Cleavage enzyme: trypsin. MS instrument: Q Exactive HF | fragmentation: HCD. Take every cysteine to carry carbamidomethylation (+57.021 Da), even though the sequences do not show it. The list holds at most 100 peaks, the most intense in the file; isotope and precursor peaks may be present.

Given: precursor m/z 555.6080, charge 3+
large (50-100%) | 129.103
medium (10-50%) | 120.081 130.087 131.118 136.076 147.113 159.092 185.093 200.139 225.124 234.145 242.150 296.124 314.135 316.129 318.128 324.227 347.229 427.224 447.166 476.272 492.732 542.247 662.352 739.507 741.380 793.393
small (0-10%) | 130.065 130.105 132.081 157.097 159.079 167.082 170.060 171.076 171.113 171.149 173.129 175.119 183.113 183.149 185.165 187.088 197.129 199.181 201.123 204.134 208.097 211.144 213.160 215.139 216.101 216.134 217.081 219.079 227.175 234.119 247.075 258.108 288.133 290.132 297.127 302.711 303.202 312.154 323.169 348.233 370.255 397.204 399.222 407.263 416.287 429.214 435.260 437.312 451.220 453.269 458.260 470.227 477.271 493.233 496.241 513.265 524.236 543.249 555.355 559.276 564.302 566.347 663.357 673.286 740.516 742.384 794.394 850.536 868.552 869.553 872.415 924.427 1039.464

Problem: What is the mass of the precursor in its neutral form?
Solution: A neutral mass of 1663.802 Da follows from (m/z − 1.00728) × 3.

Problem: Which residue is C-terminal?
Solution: K = lysine.

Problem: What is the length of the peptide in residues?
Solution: 14 residues long.

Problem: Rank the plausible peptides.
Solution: AKPSEIDMMWELSK - secure

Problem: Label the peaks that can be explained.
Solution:
ion	m/z
y1-H2O	129.103
y5	662.352
y2	234.145
internal PSEID	542.247
imm W	159.092
y3	347.229
y6	793.393
internal PSE	314.135
y1	147.113
y4	476.272
b7	741.380
b2	200.139
internal PSE-H2O	296.124
y1-NH3	130.087
y5 13C	663.357
b5	513.265
y5-NH3++	323.169
y2-H2O	216.134
y4-H2O	458.260
b8	872.415
internal PSEID 13C	543.249
b5-NH3	496.241
b7 13C	742.384
y6 13C	794.394
y7	924.427
internal PSEIDM	673.286
internal WEL	429.214
y1-H2O 13C	130.105
b2-NH3	183.113
y8	1039.464
y4 13C	477.271
y3 13C	348.233
internal PSE-H2O 13C	297.127
y6++	397.204
Probable co-eluting peptide: LQEPLLLVGK [z=2] - y2 204.134, b2 242.150, y3 303.202, y4 416.287, y7 739.507, y8 868.552